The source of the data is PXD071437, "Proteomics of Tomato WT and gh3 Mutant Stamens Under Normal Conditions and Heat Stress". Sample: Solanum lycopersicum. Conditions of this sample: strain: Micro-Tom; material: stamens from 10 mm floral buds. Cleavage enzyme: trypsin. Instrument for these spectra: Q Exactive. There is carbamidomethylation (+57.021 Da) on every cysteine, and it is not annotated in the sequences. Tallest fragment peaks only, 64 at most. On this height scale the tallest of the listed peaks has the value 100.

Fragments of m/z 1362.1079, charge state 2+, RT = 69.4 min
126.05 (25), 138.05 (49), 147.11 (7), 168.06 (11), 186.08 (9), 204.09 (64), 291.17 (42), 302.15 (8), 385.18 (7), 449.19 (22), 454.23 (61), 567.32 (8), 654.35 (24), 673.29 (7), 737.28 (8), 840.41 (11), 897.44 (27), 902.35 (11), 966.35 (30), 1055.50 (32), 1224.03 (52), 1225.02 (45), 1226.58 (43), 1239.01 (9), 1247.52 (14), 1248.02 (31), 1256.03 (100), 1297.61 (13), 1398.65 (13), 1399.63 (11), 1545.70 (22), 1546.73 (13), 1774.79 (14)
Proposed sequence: VIPGFM[+15.9949]CQGGDFTAGNGTGGESIYGSK
Probability correct: 0.99
Runners-up: none found
Modified residues: oxidation on M6 | Precursor mass error: +0.3 ppm | Explained intensity: 65% | Bond coverage: 14 of 26 | Source protein: Peptidyl-prolyl cis-trans isomerase (LOC101254541, A0A3Q7JCM7) | Species: Solanum lycopersicum | Precursor neutral mass: 2722.201 Da
Identified fragments: y25²⁺ 1256.03; y4 454.23; y25-CH4SO²⁺ 1224.03; y13 1226.58; y3 291.17; y11 1055.50; y25-NH3²⁺ 13C 1248.02; y9 897.44; y6 654.35; int. PGFM[+15.9949] 449.19; y16 1545.70; y25-NH3²⁺ 1247.52; y19 1774.79; y14 1297.61; y15 1398.65; y8 840.41; int. PGF 302.15; int. PGFM[+15.9949]CQ 737.28; y5 567.32; y1 147.11